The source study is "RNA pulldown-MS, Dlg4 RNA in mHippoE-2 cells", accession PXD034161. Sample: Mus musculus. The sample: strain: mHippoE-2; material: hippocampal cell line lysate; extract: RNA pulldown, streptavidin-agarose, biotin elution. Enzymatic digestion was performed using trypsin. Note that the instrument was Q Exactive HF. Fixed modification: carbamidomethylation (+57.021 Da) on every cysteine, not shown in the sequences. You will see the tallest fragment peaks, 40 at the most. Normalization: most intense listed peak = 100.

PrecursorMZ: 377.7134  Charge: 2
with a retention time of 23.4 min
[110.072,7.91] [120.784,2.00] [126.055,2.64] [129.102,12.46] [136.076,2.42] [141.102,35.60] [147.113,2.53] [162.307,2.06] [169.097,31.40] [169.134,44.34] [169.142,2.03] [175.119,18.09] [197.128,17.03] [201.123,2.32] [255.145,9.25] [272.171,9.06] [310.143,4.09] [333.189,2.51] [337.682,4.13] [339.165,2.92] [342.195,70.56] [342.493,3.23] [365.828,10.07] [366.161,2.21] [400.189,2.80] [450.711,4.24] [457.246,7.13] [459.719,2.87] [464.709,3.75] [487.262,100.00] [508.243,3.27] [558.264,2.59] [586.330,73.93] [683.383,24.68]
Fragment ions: 487.262 y4; 586.330 y5; 342.195 y6 2+; 169.134 PV-CO internal; 141.102 a2; 169.097 b2; 683.383 y6; 175.119 y1; 197.128 PV internal; 255.145 y2-NH3; 272.171 y2; 333.189 y6-H2O 2+
Putative IDs:
1. APVSQPR	0.99
Elemental formula: C32H55N11O10
Monoisotopic mass: 753.4133 Da
Error: -1.4 ppm
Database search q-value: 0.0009
Source protein: Ras GTPase-activating protein-binding protein 2 (G3bp2, P97379)
Residues: 271-277
Organism: Mus musculus
Stretches of unproven order: S4-Q5